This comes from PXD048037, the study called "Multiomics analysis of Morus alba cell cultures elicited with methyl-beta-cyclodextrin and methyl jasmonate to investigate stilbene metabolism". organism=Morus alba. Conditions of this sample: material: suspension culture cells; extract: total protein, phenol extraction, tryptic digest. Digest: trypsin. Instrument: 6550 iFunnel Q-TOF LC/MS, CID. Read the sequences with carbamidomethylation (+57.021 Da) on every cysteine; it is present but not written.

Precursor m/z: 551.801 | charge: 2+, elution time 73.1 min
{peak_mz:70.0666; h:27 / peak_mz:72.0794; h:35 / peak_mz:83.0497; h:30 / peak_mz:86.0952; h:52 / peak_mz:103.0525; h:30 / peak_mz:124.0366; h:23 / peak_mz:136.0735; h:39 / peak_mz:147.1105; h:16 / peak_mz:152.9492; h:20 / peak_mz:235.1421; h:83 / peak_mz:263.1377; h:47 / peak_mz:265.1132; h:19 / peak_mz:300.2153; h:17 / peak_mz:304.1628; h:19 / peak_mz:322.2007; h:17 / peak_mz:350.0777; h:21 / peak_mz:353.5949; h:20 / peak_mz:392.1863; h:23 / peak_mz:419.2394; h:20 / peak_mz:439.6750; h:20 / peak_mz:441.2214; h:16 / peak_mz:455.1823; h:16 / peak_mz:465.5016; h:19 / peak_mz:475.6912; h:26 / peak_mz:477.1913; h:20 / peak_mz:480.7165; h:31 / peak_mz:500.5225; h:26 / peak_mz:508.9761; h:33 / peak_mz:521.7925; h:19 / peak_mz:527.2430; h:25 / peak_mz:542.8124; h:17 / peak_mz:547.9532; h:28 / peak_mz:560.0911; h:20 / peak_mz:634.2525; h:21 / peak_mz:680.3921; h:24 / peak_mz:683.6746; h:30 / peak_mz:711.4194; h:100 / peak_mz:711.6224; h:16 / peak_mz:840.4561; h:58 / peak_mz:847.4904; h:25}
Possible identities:
  VYEYILFR, moderate, 75%
Matched peaks:
m/z 72.0794: imm V
m/z 86.0952: imm L/I
m/z 136.0735: imm Y
m/z 235.1421: a_2
m/z 263.1377: b_2
m/z 392.1863: b_3
m/z 711.4194: y_5
m/z 840.4561: y_6